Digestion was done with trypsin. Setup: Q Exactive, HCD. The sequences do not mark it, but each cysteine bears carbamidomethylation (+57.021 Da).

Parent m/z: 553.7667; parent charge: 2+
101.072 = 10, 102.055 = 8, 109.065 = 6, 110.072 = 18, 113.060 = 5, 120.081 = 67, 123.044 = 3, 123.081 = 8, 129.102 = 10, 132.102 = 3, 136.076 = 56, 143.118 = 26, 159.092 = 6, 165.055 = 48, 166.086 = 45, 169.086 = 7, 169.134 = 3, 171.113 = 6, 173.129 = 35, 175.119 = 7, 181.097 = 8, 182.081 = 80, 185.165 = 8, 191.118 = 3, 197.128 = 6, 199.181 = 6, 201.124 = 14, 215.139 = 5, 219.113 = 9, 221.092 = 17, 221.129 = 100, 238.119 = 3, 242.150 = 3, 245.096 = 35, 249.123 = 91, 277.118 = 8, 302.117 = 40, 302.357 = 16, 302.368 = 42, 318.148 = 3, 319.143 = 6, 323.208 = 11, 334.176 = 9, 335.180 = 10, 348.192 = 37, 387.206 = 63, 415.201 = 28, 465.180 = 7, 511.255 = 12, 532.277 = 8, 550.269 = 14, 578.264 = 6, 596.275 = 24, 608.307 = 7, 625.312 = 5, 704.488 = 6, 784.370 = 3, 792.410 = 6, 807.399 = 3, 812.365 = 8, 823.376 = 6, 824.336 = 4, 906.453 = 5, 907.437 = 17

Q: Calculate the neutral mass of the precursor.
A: With 1.00728 as the proton mass, (m/z − 1.00728) × 2 = 1105.519 Da.

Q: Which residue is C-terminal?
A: Tyrosine [Y].

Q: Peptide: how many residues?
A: The peptide is 9 residues long.

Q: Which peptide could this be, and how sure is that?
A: {"TFVYPM[Oxidation]GIY": "secure, 99%"}

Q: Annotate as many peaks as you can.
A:
| m/z | ion |
|---|---|
| 182.081 | y1 |
| 596.275 | y5 |
| 249.123 | b2 |
| 348.192 | b3 |
| 511.255 | b4 |
| 608.307 | b5 |
| 812.365 | b7 |
| 334.176 | y3-H2O |
| 532.277 | y5-CH4SO |
| 907.437 | b8-H2O |
| 221.129 | a2 |
| 784.370 | a7 |
| 143.118 | internal GI-CO |
| 171.113 | internal GI |
| 245.096 | internal PM[Oxidation] |
| 302.117 | internal PM[Oxidation]G |
| 318.148 | internal M[Oxidation]GI |
| 415.201 | internal PM[Oxidation]GI |
| 465.180 | internal YPM[Oxidation]G |
| 120.081 | imm(F) |
| 136.076 | imm(Y) |

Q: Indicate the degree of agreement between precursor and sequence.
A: +3.1 ppm, based on a calculated m/z of 553.7650.

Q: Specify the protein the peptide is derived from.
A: MetQ/NlpA family lipoprotein (C3928_09225, A0A2S6EYH5), residues 105 to 113; it is shared, with other genes numbering 4.

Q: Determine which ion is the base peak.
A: m/z 221.129 is identified as a2, representing the first 2 residues (TF), charge 1+, minus CO.

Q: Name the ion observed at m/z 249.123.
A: The ion b2 accounts for m/z 249.123: the first 2 residues (TF), charge 1+.